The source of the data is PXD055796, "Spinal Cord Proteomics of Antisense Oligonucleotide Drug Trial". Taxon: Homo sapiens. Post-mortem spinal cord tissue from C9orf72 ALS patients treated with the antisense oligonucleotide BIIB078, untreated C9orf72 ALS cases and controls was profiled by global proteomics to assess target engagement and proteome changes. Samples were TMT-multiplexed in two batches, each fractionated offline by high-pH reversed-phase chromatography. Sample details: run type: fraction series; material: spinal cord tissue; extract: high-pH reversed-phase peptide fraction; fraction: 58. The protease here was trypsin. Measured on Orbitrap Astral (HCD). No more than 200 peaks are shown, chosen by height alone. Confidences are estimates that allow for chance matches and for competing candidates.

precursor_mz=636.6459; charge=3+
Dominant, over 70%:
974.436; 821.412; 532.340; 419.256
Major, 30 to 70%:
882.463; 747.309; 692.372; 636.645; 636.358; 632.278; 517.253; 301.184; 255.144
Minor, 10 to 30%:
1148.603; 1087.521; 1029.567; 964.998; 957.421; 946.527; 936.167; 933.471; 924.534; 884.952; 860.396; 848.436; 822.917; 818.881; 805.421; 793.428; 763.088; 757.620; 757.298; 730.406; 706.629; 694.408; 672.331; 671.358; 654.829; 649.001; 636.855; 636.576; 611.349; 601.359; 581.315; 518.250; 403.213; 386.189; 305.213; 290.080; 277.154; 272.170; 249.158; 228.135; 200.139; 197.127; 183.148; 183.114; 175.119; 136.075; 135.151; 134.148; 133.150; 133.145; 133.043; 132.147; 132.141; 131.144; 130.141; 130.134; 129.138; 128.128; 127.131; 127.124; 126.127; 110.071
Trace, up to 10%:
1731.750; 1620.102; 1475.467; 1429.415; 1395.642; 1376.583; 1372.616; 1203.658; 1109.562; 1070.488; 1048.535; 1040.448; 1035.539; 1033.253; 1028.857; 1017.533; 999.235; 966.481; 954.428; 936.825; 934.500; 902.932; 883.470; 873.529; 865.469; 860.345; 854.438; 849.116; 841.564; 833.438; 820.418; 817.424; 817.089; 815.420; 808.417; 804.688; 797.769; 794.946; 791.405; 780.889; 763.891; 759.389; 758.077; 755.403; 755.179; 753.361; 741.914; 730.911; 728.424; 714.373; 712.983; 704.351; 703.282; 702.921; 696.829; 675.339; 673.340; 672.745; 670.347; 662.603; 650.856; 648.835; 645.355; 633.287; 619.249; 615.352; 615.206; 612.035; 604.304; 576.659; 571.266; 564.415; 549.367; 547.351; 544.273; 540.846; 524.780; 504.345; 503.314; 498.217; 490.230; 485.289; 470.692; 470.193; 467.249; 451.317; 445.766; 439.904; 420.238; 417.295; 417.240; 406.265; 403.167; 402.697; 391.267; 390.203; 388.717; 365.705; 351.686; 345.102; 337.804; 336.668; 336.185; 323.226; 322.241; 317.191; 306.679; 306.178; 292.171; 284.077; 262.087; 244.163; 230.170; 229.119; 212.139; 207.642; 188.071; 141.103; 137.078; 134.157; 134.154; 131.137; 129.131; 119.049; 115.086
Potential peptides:
* (tmtpro)-NLC(cam)EININ(deam)DNMPR - 99%
Mods: a TMTpro tag on the N-terminus, carbamidomethylation on C3 and deamidation on N8 | Calculated monoisotopic mass: 1906.9202 Da | Precursor mass error: -2.3 ppm | Explained intensity: 47% | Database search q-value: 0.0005 | Neutral mass: 1906.916 Da | Residues the ladder does not order: none
Ion assignments: 126.127: reporter ion; 127.124: reporter ion; 127.131: reporter ion; 128.128: reporter ion; 129.131: reporter ion; 129.138: reporter ion; 130.134: reporter ion; 130.141: reporter ion; 131.137: reporter ion; 131.144: reporter ion; 132.141: reporter ion; 132.147: reporter ion; 133.043: imm C(cam); 133.145: reporter ion; 133.150: reporter ion; 134.148: reporter ion; 134.154: reporter ion; 134.157: reporter ion; 135.151: reporter ion; 175.119: y1; 200.139: IN-CO internal; 228.135: IN internal; 229.119: IN(deam) internal; 255.144: y2-NH3; 262.087: C(cam)E-CO internal; 272.170: y2; 290.080: C(cam)E internal; 305.213: whole tag; 345.102: N(deam)DN internal; 386.189: y3-NH3; 391.267: a1; 403.213: y3; 419.256: b1; 504.345: a2; 517.253: y4; 532.340: b2; 632.278: y5; 633.287: y5+i; 636.645: precursor³⁺; 675.339: b3-NH3; 692.372: b3; 747.309: y6; 821.412: b4; 860.396: y7; 934.500: b5; 957.421: y8-NH3; 974.436: y8; 1048.535: b6; 1070.488: y9-NH3; 1087.521: y9; 1376.583: y11